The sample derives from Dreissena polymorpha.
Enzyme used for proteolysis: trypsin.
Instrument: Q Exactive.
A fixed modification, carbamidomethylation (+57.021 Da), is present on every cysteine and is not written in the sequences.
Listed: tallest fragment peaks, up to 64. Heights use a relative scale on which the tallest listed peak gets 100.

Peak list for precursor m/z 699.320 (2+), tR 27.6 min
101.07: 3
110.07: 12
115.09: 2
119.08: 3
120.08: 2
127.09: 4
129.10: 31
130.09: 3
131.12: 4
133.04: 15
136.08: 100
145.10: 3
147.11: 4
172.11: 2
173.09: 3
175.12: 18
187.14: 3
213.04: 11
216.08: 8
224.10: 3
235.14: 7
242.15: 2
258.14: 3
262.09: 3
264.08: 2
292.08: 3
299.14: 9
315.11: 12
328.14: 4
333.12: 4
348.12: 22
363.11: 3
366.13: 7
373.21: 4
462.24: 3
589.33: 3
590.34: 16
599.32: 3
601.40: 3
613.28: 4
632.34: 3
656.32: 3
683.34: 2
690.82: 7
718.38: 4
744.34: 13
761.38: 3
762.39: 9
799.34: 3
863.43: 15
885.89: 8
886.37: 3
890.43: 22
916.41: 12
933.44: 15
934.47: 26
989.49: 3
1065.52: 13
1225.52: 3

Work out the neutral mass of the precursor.
Take the m/z, subtract 1.00728, multiply what remains by 2, and you get 1396.625 Da.

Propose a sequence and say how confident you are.
ATCMATGDKWTR
Assignment confidence: 0.99

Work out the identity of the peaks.
y8+ at 934.47, y1+ at 175.12, y4+ at 590.34, immonium C(cam) at 133.04, y7+ at 863.43, y9+ at 1065.52, b3-H2O+ at 315.11, y6+ at 762.39, precursor-NH3++ at 690.82, y10++ at 613.28, b3+ at 333.12, y3+ at 462.24, y10+ at 1225.52, b2+ at 173.09, a2+ at 145.10, int CMA at 363.11

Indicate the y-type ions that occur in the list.
y1, y3, y4, y6, y7, y8, y9 and y10.

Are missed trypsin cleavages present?
1, located after K9.